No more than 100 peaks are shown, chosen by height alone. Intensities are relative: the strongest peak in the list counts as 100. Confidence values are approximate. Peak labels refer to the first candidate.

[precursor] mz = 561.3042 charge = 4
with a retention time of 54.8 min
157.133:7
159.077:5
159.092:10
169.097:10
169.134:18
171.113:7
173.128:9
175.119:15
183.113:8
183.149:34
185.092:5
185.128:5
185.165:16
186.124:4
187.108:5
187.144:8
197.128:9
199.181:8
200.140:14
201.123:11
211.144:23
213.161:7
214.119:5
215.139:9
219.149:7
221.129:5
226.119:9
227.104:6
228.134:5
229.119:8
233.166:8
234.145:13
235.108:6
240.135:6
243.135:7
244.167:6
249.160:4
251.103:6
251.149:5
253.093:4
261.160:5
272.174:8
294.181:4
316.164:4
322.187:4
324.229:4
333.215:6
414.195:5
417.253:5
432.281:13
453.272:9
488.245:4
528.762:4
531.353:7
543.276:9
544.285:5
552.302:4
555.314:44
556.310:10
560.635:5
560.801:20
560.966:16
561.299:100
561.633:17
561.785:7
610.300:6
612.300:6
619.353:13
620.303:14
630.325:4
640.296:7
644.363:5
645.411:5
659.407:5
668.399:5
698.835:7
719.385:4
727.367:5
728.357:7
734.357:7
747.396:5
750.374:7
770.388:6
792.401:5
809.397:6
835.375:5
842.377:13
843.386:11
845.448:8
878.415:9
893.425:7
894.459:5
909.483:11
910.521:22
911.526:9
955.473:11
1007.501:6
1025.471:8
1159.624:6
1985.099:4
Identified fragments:
m/z 234.15: y2
m/z 333.22: y3
m/z 432.28: y4
m/z 531.35: y5
m/z 659.41: y6
m/z 1159.62: y10
m/z 644.36: y11++
m/z 543.28: b5
m/z 955.47: b9
m/z 792.40: b14++
m/z 226.12: b2-H2O
m/z 227.10: b2-NH3
m/z 640.30: b6-NH3
m/z 544.29: b5 13C
Ranking: {"DKEIGNLANKLEEEQVVVSK": "high, 90%"}
Modified residues: none | Monoisotopic mass: 2241.1852 Da | Intensity explained: 11%

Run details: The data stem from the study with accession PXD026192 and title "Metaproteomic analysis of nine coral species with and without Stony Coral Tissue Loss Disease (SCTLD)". Sample details: organism: Pseudodiploria strigosa; material: coral nubbin (tissue with skeleton). Peptides were generated by digestion with trypsin. Measured on Orbitrap Fusion Lumos.